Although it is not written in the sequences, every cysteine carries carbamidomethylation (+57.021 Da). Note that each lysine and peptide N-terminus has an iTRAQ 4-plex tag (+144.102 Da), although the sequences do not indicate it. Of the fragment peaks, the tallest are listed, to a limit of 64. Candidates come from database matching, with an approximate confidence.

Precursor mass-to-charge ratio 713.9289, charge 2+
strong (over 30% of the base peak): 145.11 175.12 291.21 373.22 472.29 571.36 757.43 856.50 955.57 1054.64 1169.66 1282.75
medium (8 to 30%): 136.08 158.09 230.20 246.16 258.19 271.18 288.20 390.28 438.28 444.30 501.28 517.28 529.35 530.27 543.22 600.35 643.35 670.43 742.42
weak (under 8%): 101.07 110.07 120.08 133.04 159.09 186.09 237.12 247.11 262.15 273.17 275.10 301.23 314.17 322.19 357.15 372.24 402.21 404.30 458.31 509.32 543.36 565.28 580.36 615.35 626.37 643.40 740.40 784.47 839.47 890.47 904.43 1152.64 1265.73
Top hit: IDVVVNNAGILR
Confidence: 0.99
Alternative assignments: n/a
Precursor mass error: +0.5 ppm; Explained intensity: 66%; Cleavages seen: 10 of 11; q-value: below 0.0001; Order not fixed by the main ion series: G9-I10
Fragment assignments: 373.22 b2, 1169.66 y11, 472.29 b3, 856.50 y8, 955.57 y9, 145.11 whole tag, 175.12 y1, 1054.64 y10, 571.36 b4, 757.43 y7, 444.30 a3, 258.19 b1, 288.20 y2, 230.20 a1, 271.18 y2-NH3, 670.43 b5, 529.35 y5, 158.09 y1-NH3, 740.40 y7-NH3, 1152.64 y11-NH3, 186.09 int NA, 458.31 y4, 543.36 a4, 357.15 int NNAG, 314.17 int DVV, 839.47 y8-NH3, 784.47 b6

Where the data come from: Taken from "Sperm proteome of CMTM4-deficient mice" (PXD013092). The sample derives from Mus musculus. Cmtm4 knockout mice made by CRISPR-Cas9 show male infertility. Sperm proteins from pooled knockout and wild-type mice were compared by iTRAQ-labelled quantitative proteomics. The sample: material: sperm; itraq mix: Cmtm4 knockout and wild type. Enzymatic digestion was performed using trypsin. What were the spectra measured on? Q Exactive.